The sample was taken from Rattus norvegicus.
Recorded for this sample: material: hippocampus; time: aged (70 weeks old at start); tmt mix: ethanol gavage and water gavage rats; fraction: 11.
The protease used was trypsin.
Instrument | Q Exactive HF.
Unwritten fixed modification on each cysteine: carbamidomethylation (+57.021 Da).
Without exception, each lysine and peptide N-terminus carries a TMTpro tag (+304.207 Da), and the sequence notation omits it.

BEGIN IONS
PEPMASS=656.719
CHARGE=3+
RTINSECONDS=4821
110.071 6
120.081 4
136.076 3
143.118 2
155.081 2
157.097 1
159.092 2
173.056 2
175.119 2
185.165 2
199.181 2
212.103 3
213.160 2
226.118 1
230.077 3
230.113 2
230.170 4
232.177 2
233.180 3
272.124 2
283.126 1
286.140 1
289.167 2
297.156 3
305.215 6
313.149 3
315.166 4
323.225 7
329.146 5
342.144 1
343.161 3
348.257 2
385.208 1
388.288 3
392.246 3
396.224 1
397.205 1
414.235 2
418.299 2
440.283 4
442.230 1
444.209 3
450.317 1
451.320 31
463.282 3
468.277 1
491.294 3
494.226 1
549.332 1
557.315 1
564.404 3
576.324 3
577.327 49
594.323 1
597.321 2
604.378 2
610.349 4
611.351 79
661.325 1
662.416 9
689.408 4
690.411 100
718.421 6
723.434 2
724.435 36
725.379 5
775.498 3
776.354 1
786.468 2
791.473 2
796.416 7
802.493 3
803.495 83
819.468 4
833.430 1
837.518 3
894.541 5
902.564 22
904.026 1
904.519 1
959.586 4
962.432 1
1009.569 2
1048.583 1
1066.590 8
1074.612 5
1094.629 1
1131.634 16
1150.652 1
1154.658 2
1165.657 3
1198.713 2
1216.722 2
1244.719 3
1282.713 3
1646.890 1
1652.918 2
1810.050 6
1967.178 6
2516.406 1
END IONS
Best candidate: SANILVGN[Deamidated]GLICK
Estimated probability: 0.99
Runners-up: none
Modifications: deamidation on N8 | Share of listed intensity explained: 76% | Cleavages seen: 12 of 12 | Protein's organism: Rattus norvegicus | Neutral mass: 1967.135 Da | Stretches of unproven order: none
Ions assigned: [(451.320, "y1"), (611.351, "y2"), (724.435, "y3"), (837.518, "y4"), (894.541, "y5"), (1009.569, "y6"), (1066.590, "y7"), (1165.657, "y8"), (392.246, "b1"), (463.282, "b2"), (577.327, "b3"), (690.411, "b4"), (803.495, "b5"), (902.564, "b6"), (959.586, "b7"), (1074.612, "b8"), (1131.634, "b9"), (1244.719, "b10"), (594.323, "y2-NH3"), (786.468, "b5-NH3"), (549.332, "a3"), (662.416, "a4"), (775.498, "a5"), (1216.722, "a10"), (157.097, "int VG"), (173.056, "int GN[Deamidated]"), (185.165, "int LV-CO"), (213.160, "int LV"), (230.077, "int GN[Deamidated]G"), (272.124, "int VGN[Deamidated]"), (286.140, "int N[Deamidated]GL"), (329.146, "int VGN[Deamidated]G"), (343.161, "int GN[Deamidated]GL"), (385.208, "int LVGN[Deamidated]"), (440.283, "int NILV"), (305.215, "intact tag")]